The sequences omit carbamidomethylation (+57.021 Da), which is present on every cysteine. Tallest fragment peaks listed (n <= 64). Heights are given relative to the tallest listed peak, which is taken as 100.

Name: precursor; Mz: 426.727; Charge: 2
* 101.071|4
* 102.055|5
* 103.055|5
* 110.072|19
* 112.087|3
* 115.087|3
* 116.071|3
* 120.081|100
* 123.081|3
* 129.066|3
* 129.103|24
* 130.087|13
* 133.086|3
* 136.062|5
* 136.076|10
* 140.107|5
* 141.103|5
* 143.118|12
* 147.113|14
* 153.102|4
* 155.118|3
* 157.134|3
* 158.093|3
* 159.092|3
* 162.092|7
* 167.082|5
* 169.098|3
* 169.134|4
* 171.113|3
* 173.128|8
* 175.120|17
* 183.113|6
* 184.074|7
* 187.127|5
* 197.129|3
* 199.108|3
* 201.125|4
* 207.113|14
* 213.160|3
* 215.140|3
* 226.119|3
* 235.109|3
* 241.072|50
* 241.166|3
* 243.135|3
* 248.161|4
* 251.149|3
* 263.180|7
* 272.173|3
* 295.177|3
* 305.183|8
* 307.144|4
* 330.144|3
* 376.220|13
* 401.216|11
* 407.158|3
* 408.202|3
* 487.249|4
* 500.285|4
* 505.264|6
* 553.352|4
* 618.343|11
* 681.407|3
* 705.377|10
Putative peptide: FSLEAGTK 99%
Modified residues: none
Chemical formula: C38H61N9O13
Intensity explained: 44%
Backbone bonds with an ion: 7 of 7
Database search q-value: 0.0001
Measured neutral mass: 851.439 Da
Residues the ladder does not order: none
What each peak is: {"102.055": "imm(E)", "120.081": "imm(F)", "129.103": "y1-H2O+", "130.087": "y1-NH3+", "147.113": "y1+", "207.113": "a2+", "235.109": "b2+", "248.161": "y2+", "305.183": "y3+", "376.220": "y4+", "487.249": "y5-H2O+", "505.264": "y5+", "618.343": "y6+", "705.377": "y7+"}

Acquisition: The sample derives from Neurospora crassa. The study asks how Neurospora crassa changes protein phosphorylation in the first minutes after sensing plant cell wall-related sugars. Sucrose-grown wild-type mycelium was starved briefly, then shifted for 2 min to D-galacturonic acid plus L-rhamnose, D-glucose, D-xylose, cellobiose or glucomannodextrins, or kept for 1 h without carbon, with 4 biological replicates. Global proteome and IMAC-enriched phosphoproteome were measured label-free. For digestion, trypsin was used. The measurements were made on Q Exactive.